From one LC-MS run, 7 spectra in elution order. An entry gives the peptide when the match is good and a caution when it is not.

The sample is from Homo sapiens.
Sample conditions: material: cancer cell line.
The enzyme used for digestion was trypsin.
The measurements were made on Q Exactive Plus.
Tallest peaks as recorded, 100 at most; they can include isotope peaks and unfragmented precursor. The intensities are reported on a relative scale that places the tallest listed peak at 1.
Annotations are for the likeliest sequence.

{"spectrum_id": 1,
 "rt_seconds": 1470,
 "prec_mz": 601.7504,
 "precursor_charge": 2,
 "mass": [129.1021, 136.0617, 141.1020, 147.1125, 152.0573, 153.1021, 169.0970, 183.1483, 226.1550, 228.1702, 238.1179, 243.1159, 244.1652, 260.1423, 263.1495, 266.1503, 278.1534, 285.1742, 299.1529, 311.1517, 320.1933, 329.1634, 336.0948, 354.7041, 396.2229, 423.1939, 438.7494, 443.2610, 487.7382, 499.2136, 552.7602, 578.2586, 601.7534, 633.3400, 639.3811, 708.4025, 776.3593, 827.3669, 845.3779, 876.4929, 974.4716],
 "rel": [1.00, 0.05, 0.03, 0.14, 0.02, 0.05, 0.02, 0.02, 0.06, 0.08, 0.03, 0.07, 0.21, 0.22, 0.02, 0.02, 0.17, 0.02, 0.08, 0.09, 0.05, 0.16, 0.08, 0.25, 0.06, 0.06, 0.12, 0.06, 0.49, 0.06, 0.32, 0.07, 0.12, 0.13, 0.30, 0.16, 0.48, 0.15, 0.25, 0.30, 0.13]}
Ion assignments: y1-H2O at 129.1021, y1 at 147.1125, b2-NH3 at 243.1159, b2 at 260.1423, y2 at 278.1534, b3-H3PO4 at 329.1634, y8-H3PO4++ at 423.1939, internal PTGNE at 499.2136, p-H3PO4++ at 552.7602, y5 at 578.2586, p++ at 601.7534, y7 at 776.3593, b8-H3PO4 at 827.3669, y8-H3PO4 at 845.3779
First choice: KMS(+79.97)PTGNEMK
Probability correct: 0.99
Also possible: -

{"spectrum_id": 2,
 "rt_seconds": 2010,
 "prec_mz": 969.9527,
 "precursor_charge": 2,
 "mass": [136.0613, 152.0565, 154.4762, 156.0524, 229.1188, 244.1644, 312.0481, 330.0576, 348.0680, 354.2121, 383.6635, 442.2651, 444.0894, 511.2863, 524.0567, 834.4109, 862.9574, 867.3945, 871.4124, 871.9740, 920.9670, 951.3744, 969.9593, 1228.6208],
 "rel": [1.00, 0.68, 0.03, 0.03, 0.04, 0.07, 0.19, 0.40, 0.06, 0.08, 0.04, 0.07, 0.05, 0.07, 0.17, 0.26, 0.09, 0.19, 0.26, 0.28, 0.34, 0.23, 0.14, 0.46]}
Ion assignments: y2 at 244.1644, y4 at 442.2651, y5-H3PO4 at 511.2863, y7 at 834.4109, p-H3PO4++ at 920.9670
First choice: (+42.01)-ATSPQKS(+79.97)PSVPKS(+79.97)PTPK
Probability correct: 0.60
Also possible: (+42.01)-ATS(+79.97)PQKSPSVPKS(+79.97)PTPK, probability 0.15; (+42.01)-ATSPQKSPS(+79.97)VPKS(+79.97)PTPK, probability 0.05

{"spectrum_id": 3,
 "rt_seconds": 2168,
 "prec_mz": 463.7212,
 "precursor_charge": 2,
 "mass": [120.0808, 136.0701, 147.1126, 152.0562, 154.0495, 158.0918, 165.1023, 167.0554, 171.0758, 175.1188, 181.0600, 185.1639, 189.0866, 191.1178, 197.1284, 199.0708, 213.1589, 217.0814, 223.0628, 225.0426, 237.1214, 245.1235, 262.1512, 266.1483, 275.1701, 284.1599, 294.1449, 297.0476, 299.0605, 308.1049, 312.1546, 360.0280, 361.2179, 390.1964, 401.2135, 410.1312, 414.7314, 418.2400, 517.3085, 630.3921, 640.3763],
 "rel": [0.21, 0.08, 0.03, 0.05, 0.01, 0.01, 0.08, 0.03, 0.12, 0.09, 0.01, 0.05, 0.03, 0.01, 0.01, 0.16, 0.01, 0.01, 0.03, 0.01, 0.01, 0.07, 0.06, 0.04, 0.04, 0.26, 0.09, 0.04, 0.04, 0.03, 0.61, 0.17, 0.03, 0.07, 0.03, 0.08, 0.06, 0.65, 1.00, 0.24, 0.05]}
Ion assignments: y1-NH3 at 158.0918, y1 at 175.1188, internal IV-CO at 185.1639, b2-H3PO4 at 199.0708, internal IV at 213.1589, y2-NH3 at 245.1235, y2 at 262.1512, b2 at 297.0476, b3-H3PO4 at 312.1546, y3 at 361.2179, y4-NH3 at 401.2135, b3 at 410.1312, p-H3PO4++ at 414.7314, y4 at 418.2400, y5 at 517.3085, y6 at 630.3921
First choice: S(+79.97)EIVGVSR
Probability correct: 0.99
Also possible: -

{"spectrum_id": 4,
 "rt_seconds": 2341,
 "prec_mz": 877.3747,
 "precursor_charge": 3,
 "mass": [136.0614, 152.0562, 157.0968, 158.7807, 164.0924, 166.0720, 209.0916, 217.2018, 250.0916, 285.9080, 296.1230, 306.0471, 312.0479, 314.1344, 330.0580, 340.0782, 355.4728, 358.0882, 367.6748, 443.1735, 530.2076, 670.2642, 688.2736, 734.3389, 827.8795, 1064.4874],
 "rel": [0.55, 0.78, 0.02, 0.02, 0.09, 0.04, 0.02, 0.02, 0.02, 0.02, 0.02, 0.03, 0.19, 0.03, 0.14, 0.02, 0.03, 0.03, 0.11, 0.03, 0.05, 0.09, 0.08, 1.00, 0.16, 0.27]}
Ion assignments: a2 at 157.0968, internal PSE-H2O at 296.1230, internal PSE at 314.1344, y8++ at 367.6748, internal PSEE at 443.1735, b5 at 530.2076, b7-H2O at 670.2642, b7 at 688.2736, y8 at 734.3389, y12 at 1064.4874
First choice: SPSEESAPTTS(+79.97)PESVSGSVPSSGSSGR
Probability correct: 0.35
Also possible: SPSEESAPTTSPES(+79.97)VSGSVPSSGSSGR, probability 0.10; SPSEESAPTT(+79.97)SPESVSGSVPSSGSSGR, probability 0.05

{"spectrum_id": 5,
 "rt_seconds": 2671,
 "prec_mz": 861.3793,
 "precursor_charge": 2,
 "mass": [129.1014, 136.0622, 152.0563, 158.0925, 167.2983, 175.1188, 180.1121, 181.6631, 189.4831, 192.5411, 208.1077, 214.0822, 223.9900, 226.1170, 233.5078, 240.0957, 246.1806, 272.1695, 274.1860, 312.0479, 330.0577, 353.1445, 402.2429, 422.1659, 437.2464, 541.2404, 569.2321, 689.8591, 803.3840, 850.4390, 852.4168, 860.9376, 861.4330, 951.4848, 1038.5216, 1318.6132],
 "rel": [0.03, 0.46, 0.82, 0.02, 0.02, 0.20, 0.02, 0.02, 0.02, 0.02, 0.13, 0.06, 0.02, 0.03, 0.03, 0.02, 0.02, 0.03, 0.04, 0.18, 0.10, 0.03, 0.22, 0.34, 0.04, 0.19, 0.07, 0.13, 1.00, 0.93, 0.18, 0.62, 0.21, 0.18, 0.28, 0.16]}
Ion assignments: y1-NH3 at 158.0925, y1 at 175.1188, b2-H2O at 208.1077, b2 at 226.1170, y2 at 274.1860, b4-NH3 at 353.1445, y3 at 437.2464, y8 at 850.4390, y9 at 951.4848, y10 at 1038.5216
First choice: QPSGS(+79.97)FSTPGSATYVR
Probability correct: 0.85
Also possible: -

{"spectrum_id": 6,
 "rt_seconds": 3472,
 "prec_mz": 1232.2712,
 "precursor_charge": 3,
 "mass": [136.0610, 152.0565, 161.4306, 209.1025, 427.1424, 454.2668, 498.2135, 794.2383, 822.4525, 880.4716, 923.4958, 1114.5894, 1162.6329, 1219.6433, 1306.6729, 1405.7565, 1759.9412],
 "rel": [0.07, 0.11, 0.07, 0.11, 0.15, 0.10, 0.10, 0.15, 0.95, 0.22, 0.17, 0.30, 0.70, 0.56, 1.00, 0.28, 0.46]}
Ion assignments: b2 at 209.1025, internal PTGVV at 454.2668, y7 at 822.4525, y18++ at 880.4716, y8 at 923.4958, y11 at 1162.6329, y12 at 1219.6433, y13 at 1306.6729, y14 at 1405.7565, y18 at 1759.9412
First choice: AHSS(+79.97)PASLQLGAVSPGTLT(+79.97)PTGVVSGPAATPTAQHLR
Probability correct: 0.15
Also possible: AHSS(+79.97)PASLQLGAVS(+79.97)PGTLTPTGVVSGPAATPTAQHLR, probability 0.10; AHSSPASLQLGAVS(+79.97)PGTLT(+79.97)PTGVVSGPAATPTAQHLR, probability 0.05

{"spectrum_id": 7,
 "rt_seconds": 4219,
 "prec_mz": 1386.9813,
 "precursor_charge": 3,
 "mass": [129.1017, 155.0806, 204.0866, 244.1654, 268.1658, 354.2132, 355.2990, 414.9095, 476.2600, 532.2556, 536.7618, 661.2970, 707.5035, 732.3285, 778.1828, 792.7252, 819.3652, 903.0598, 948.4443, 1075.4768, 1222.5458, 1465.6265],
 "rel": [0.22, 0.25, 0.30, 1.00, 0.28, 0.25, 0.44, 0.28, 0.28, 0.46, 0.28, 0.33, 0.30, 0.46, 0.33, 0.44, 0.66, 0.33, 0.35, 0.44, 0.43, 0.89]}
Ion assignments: y1-H2O at 129.1017, b2 at 155.0806, y2 at 244.1654, b3 at 268.1658, y3-H2O at 354.2132, y4 at 532.2556, y5 at 661.2970, y6 at 732.3285, y7 at 819.3652, y9 at 1075.4768, y10 at 1222.5458, y12 at 1465.6265
First choice: GPLPSPTAGLEESSGQGPSS(+79.97)PVALLGQVQDFQQSAEC(+57.02)QPK
Probability correct: 0.40
Also possible: GPLPS(+79.97)PTAGLEESSGQGPSSPVALLGQVQDFQQSAEC(+57.02)QPK, probability 0.15; GPLPSPTAGLEESSGQGPS(+79.97)SPVALLGQVQDFQQSAEC(+57.02)QPK, probability 0.10; GPLPSPTAGLEES(+79.97)SGQGPSSPVALLGQVQDFQQSAEC(+57.02)QPK, probability 0.05